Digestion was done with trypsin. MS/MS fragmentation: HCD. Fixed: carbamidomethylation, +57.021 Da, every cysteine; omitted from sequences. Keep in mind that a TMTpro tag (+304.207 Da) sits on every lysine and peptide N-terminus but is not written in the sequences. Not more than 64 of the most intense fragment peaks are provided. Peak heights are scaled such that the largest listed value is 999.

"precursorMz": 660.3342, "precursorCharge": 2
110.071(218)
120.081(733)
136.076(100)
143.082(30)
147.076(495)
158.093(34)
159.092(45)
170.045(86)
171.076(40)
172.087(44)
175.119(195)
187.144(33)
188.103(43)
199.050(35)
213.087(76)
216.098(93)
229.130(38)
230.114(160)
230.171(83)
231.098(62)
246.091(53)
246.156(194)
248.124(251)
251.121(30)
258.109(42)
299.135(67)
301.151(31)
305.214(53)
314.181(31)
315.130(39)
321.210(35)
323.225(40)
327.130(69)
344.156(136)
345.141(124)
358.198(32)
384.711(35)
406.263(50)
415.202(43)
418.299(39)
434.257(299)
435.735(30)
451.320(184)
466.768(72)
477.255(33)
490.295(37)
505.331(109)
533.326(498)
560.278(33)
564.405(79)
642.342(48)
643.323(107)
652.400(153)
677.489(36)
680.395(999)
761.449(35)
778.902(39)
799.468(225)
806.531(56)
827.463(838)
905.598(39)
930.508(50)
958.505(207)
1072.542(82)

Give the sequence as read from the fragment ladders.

Since the precursor at m/z 660.3342 has charge 2+, its neutral mass is 1318.654 Da.

b series (read from the N-terminus; start 1.007, a proton):
b1 434.257: +433.250 = E with the terminal +304.21
b2 533.326: +99.069 = V
b3 680.395: +147.069 = F
b4 827.463: +147.068 = F
b5 958.505: +131.042 = M
b6 1072.542: +114.037 = N
End of the b ladder to MH+ - H2O: 229.11 = perhaps Q + T (order unknown)

Reading, N- to C-terminus: EVFFMN[229.11] (unresolved stretches are given as masses).

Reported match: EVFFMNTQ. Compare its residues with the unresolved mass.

229.11 = TQ (calculated 229.106)
Whole peptide: calculated 1318.655 Da, measured 1318.654.

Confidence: 0.99
Fragment assignments: 120.08 -> F immonium, 147.08 -> y_1, 188.10 -> int. NT-CO, 216.10 -> int. NT, 230.11 -> y_2-H2O, 231.10 -> y_2-NH3, 246.09 -> int. MN, 248.12 -> y_2, 305.21 -> intact tag, 344.16 -> y_3-H2O, 345.14 -> y_3-NH3, 406.26 -> a_1, 434.26 -> b_1, 505.33 -> a_2, 533.33 -> b_2, 652.40 -> a_3, 680.40 -> b_3, 799.47 -> a_4, 827.46 -> b_4, 930.51 -> a_5, 958.51 -> b_5, 1072.54 -> b_6